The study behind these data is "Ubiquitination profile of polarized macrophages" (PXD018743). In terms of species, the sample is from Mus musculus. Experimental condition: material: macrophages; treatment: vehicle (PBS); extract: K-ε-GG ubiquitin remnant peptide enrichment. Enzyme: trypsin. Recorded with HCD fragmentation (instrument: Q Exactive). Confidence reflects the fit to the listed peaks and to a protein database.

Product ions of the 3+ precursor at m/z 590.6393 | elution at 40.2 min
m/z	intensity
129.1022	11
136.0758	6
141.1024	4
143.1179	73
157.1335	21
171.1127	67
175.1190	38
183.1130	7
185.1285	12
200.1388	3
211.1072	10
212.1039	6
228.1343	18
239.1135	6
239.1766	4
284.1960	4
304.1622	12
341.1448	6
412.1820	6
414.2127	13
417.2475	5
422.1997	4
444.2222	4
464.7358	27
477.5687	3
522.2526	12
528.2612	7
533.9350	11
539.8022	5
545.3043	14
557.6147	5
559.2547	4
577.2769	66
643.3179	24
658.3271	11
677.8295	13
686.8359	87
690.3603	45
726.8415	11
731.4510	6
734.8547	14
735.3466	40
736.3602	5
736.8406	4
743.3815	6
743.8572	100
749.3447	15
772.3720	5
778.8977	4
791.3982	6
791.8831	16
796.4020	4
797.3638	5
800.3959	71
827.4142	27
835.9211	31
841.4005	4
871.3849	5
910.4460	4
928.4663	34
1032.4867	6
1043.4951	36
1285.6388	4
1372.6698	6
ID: VALNSK[GG]DTHIC[Carbamidomethyl]LER
Match confidence: very strong
Runners-up: none found
Chemical formula: C73H124N24O25S
Calculated monoisotopic mass: 1768.8890 Da
Precursor error: +4.0 ppm
Share of listed intensity explained: 84%
Cleavages seen: 13 of 13
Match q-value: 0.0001
Species: Mus musculus
Precursor neutral mass: 1768.896 Da
Stretches of unproven order: none
Peaks accounted for:
175.1190 y1
304.1622 y2
417.2475 y3
577.2769 y4
690.3603 y5
827.4142 y6
414.2127 y6^2+
928.4663 y7
464.7358 y7^2+
1043.4951 y8
522.2526 y8^2+
1285.6388 y9
643.3179 y9^2+
1372.6698 y10
686.8359 y10^2+
743.8572 y11^2+
800.3959 y12^2+
533.9350 y12^3+
835.9211 y13^2+
557.6147 y13^3+
171.1127 b2
284.1960 b3
910.4460 y7-H2O
677.8295 y10-H2O^2+
734.8547 y11-H2O^2+
735.3466 y11-NH3^2+
791.3982 y12-H2O^2+
791.8831 y12-NH3^2+
143.1179 a2
157.1335 internal-AL-CO
185.1285 internal-AL
200.1388 internal-LN-CO
228.1343 internal-LN
239.1135 internal-TH
444.2222 internal-NSK[GG]